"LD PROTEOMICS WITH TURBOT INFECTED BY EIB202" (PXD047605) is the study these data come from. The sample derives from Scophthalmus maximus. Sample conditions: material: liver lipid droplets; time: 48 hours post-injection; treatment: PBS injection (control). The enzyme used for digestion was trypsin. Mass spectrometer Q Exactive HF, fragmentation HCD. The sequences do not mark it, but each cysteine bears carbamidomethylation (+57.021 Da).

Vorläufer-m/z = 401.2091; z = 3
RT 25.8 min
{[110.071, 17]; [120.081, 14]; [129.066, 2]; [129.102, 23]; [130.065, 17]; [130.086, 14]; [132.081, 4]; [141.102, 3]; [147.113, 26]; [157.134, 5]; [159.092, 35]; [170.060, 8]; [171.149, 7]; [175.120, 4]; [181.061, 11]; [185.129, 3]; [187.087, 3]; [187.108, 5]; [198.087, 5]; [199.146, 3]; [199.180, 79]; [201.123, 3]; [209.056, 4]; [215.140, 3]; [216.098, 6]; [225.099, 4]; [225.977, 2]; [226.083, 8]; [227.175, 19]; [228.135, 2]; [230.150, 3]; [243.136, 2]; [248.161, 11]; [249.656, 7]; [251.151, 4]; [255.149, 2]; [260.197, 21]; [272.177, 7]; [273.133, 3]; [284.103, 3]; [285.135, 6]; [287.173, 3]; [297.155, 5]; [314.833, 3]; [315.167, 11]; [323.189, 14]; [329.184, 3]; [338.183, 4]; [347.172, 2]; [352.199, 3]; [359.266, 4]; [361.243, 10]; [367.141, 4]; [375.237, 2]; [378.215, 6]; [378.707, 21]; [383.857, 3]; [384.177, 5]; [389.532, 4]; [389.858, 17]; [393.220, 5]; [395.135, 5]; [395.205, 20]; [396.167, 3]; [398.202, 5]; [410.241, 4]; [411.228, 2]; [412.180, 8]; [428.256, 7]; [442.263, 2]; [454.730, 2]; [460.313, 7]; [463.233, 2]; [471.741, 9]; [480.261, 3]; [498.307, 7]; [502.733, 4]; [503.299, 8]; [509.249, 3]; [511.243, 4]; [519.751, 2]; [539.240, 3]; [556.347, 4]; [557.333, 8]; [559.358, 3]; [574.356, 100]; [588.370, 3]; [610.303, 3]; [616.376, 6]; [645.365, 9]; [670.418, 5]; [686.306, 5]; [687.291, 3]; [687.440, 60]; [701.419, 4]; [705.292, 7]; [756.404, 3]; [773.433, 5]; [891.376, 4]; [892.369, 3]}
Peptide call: QNWQFHLTK, 99%
PTMs: none
Chemical formula: C56H80N16O14
Intensity explained: 33%
Bond coverage: 7 of 8
Order not shown by the fragments: Q1-N2
Peak identities:
110.071,imm(H)
120.081,imm(F)
129.102,y_1-H2O
130.086,y_1-NH3
147.113,y_1
159.092,imm(W)
225.099,b_2-H2O
226.083,b_2-NH3
230.150,y_2-H2O
248.161,y_2
249.656,y_4^2
323.189,y_5^2
352.199,HLT internal
361.243,y_3
378.215,y_6-H2O^2
378.707,y_6-NH3^2
395.205,parent-H2O^3
412.180,b_6-H2O^2
471.741,y_7-NH3^2
480.261,y_7^2
498.307,y_4
519.751,b_8-NH3^2
539.240,b_4-H2O
645.365,y_5
686.306,b_5-H2O
687.291,b_5-NH3
756.404,y_6-NH3
773.433,y_6